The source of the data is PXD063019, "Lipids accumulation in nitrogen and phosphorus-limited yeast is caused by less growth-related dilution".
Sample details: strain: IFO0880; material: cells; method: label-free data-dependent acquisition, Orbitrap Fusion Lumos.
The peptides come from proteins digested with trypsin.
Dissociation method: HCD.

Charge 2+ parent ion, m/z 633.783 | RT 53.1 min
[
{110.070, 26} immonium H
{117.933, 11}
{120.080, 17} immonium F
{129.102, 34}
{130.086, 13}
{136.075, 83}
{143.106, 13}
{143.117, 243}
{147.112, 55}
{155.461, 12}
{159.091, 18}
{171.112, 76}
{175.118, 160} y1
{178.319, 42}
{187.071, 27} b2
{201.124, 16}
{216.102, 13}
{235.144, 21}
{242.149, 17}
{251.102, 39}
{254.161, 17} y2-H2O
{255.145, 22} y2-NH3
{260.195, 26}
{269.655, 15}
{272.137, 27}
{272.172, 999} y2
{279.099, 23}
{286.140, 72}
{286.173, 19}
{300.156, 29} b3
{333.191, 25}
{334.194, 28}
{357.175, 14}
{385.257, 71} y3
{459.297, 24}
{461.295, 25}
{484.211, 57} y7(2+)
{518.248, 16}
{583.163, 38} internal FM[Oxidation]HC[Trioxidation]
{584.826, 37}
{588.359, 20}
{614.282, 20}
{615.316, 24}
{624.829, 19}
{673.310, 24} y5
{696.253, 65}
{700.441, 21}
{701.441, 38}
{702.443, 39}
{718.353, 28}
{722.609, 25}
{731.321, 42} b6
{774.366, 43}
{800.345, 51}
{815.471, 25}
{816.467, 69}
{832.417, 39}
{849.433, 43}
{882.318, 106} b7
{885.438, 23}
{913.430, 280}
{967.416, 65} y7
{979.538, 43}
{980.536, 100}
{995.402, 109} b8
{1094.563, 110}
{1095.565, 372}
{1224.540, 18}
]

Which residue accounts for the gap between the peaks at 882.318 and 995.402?
The separation is 113.084, consistent with leucine or isoleucine (L/I) at residue mass 113.084.

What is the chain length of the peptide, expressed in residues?
Peptide length = 10 residues.

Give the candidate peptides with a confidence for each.
DAIFM[Oxidation]HC[Trioxidation]LPR, 90%

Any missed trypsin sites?
None present.

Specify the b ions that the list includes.
b2, b3, b6, b7 and b8.